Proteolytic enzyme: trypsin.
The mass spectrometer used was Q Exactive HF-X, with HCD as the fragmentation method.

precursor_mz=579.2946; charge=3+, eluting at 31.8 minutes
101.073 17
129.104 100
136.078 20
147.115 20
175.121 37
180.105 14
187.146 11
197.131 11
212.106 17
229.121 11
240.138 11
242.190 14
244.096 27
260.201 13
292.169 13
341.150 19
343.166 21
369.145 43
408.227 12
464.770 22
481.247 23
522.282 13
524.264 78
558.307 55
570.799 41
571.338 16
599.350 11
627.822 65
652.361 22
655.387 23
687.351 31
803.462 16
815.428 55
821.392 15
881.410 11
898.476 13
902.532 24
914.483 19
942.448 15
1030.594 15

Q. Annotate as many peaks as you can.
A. 175.12: y1 +R, 524.26: y4 +PHD, 652.36: y5 +K, 815.43: y6 +Y, 627.82: y10(2+), 369.15: b3 +(-17.03)-QEQ, 341.15: a3, 343.17: int. NEV, 101.07: immonium Q, 136.08: immonium Y

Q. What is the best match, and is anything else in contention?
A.
1. (-17.03)-QEQIPNEVYKPHDR (98%)

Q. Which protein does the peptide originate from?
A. Transcription termination/antitermination protein NusA (nusA, A0AAW8R895, Carnobacterium divergens), residues 164 to 177.

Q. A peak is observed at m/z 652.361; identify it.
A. m/z 652.361 represents y5, namely the last 5 residues (KPHDR), charge 1+.

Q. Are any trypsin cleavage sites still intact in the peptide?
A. No.

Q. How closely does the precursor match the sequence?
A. The error is +16.9 ppm, given a calculated m/z of 579.2848.